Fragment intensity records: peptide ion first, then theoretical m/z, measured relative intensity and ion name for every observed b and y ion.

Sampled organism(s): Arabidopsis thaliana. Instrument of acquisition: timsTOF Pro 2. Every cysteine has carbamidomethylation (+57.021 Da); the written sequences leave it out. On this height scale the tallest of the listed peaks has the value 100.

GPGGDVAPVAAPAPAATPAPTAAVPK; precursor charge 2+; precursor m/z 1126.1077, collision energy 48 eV
244.166	85	y2
554.257	100	b7
651.310	45	b8
683.409	52	y7
750.378	74	b9
821.415	31	b10
851.499	84	y9
892.452	48	b11
952.546	40	y10
1060.542	53	b13
1191.673	45	y13
1359.763	43	y15

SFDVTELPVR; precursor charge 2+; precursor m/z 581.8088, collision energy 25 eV
350.135	27	b3
371.240	46	y3
449.203	52	b4
484.324	58	y4
550.251	36	b5
613.367	63	y5
714.414	92	y6
813.483	46	y7
928.510	100	y8

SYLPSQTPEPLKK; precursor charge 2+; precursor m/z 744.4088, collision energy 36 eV
251.103	100	b2
485.345	49	y4
711.440	17	y6
812.488	39	y7
1124.631	55	y10

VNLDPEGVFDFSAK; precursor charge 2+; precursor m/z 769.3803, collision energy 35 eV
327.203	100	b3
442.230	67	b4
452.250	63	y4
668.325	26	b6
714.346	67	y6
824.415	42	b8
999.478	23	y9
1096.531	38	y10
1211.558	61	y11
1324.642	60	y12